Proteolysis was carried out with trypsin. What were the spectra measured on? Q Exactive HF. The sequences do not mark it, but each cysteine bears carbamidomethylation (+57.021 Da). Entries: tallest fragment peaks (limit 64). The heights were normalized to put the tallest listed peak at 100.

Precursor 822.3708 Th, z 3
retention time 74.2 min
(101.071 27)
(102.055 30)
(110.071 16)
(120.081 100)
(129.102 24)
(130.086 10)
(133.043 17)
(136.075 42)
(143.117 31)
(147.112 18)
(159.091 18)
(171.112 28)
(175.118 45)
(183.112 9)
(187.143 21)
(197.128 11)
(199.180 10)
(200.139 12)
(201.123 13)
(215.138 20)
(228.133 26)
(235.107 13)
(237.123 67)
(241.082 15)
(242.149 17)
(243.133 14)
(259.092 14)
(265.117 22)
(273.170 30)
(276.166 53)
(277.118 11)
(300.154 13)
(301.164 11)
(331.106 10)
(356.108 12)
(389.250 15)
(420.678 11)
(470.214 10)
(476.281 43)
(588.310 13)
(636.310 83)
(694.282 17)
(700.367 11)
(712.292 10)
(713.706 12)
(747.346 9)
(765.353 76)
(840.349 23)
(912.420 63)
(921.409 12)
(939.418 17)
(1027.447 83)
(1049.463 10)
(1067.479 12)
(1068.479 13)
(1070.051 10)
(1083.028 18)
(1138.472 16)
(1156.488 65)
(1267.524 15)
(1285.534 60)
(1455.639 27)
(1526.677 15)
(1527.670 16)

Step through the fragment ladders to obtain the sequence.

Precursor neutral mass is 2464.091 Da (m/z 822.3708, charge state 3+).

y ions in order from the C-terminus, measured from water plus a proton (19.018):
y1 175.118: +156.100 = R
y2 276.166: +101.048 = T
y3 389.250: +113.084 = L/I
y4 476.281: +87.031 = S
y5 636.310: +160.029 = C(+57.02)
y6 765.353: +129.043 = E
y7 912.420: +147.067 = F
y8 1027.447: +115.027 = D
y9 1156.488: +129.041 = E
y10 1285.534: +129.046 = E
y12 1455.639: +170.105 = a mass that would fit A + V, or G + L/I
y13 1526.677: +71.038 = A
Remaining mass between the last y ion and MH+: 938.42 = an unread stretch

b ladder (N-terminus first), start = proton (1.007):
b2 265.117: +264.110 = a mass that would fit T + Y
b 712.292: +447.175 = an unread stretch
b 840.349: +128.057 = Q
b 939.418: +99.069 = V
b 1067.479: +128.061 = a mass that would fit Q, or A + G

Between the cleavages of b 1067.479 and y 1455.639, by the precursor mass: 57.01 = G
Between the cleavages of b 1067.479 and y 1285.534, by the precursor mass: 113.09 = L/I

Sequence with mass gaps: [264.110 Da][447.175 Da]QVAGLEEDFECSLTR. Mass does not tell L from I, so L stands for either.

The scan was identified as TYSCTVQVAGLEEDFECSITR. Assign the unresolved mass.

264.110: TY, 264.111 by calculation
447.175: SC[+57.0215]TV, 447.179 by calculation
Its calculated mass is 2464.089 Da, and the precursor gives 2464.091.

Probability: 0.99
Fragment assignments: 175.118 -> y(1) | 276.166 -> y(2) | 389.250 -> y(3) | 476.281 -> y(4) | 636.310 -> y(5) | 765.353 -> y(6) | 912.420 -> y(7) | 1027.447 -> y(8) | 1156.488 -> y(9) | 1285.534 -> y(10) | 1455.639 -> y(12) | 1526.677 -> y(13) | 265.117 -> b(2) | 712.292 -> b(6) | 840.349 -> b(7) | 939.418 -> b(8) | 1067.479 -> b(10) | 747.346 -> y(6)-H2O | 1138.472 -> y(9)-H2O | 1267.524 -> y(10)-H2O | 694.282 -> b(6)-H2O | 921.409 -> b(8)-H2O | 1049.463 -> b(10)-H2O | 237.123 -> a(2) | 143.117 -> int. VA-CO | 171.112 -> int. VA | 183.112 -> int. TV-H2O | 187.143 -> int. IT-CO | 197.128 -> int. IT-H2O | 200.139 -> int. VQ-CO | 201.123 -> int. TV | 215.138 -> int. IT | 228.133 -> int. VQ | 241.082 -> int. EE-H2O | 242.149 -> int. AGL | 243.133 -> int. LE | 259.092 -> int. EE | 277.118 -> int. FE | 300.154 -> int. GLE | 101.071 -> imm Q | 102.055 -> imm E | 120.081 -> imm F | 133.043 -> imm C(cam) | 136.075 -> imm Y | 1068.479 -> b(10)+i | 1527.670 -> y(13)+i